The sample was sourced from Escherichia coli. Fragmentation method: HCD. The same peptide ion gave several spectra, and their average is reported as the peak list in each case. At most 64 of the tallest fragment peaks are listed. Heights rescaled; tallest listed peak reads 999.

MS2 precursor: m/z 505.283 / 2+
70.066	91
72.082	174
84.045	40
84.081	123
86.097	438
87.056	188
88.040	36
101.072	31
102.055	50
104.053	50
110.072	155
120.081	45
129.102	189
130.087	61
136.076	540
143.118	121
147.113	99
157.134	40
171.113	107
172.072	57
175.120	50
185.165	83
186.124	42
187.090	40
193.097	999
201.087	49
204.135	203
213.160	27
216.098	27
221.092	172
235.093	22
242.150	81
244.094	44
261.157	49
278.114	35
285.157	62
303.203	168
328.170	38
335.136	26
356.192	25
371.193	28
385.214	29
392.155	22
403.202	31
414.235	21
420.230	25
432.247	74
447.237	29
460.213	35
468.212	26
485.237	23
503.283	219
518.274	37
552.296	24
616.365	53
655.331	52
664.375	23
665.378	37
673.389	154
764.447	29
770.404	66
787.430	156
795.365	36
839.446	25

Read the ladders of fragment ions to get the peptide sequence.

For precursor m/z 505.283 and charge 2+: neutral mass 1008.551 Da.

We read the y series from the C-terminus, starting from water plus a proton (19.018):
y1 147.113: +128.095 = K
y2 261.157: +114.044 = N
y3 447.237: +186.080 = W
y4 518.274: +71.037 = A
y5 655.331: +137.057 = H
y7 839.446: +184.115 = a gap, perhaps A + L/I
Intact peptide (MH+) less the final y ion: 170.11 = a gap, perhaps A + V, or G + L/I

b fragments, read from the N-terminus, starting with one proton (1.007):
b2 171.113: +170.106 = a gap, perhaps A + V, or G + L/I
b3 242.150: +71.037 = A

Across the two ladders, b 242.150 to the complement of y 655.331: 113.09 = L/I

These steps get as far as {170.106}ALHAWNK, leaving the gaps open. L is written for L/I.

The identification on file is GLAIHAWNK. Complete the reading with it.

Gap 170.106 -> GL (170.106)
Its calculated mass is 1008.550 Da, and the precursor gives 1008.551.

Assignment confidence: 0.99
Peak assignments: 84.081 [imm(K-NH3)], 86.097 [imm(L/I)], 87.056 [imm(N)], 110.072 [imm(H)], 129.102 [y1-H2O], 130.087 [y1-NH3], 143.118 [a2], 147.113 [y1], 171.113 [b2], 242.150 [b3], 261.157 [y2], 328.170 [y5(2+)], 420.230 [y7(2+)], 447.237 [y3], 518.274 [y4], 655.331 [y5], 839.446 [y7]